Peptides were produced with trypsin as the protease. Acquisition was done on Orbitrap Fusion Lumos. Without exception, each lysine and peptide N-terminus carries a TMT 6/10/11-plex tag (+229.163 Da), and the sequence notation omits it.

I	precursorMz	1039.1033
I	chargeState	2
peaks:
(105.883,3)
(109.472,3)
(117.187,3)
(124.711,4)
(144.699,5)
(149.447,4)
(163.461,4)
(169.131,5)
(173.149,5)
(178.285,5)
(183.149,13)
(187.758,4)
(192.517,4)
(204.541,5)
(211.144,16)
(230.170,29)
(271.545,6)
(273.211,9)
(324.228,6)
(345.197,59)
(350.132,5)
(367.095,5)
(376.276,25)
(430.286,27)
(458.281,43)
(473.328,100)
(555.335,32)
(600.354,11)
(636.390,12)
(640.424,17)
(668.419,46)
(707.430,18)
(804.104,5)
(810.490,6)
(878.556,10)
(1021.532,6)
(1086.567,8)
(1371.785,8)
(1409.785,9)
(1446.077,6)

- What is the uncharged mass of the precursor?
  The value is 2076.192 Da, the product of (m/z − 1.00728) and 2.

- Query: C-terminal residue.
  K (lysine).

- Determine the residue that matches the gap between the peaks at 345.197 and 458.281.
  With a residue mass of 113.084, leucine or isoleucine (L/I) matches the gap of 113.084.

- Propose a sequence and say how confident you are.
  #1 DLPIPLITYDAYPK	confident, 99%

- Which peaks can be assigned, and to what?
  183.149: int. LP-CO, 211.144: int. LP, 230.170: whole tag, 324.228: int. LPI, 345.197: b1, 350.132: int. YDA, 376.276: y1, 430.286: a2, 458.281: b2, 473.328: y2, 555.335: b3, 636.390: y3, 640.424: a4, 668.419: b4, 707.430: y4, 878.556: b6, 1086.567: y7, 1409.785: y10

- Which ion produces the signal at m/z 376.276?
  The ion observed at m/z 376.276 is y1. It represents the last residue (K), charge 1+.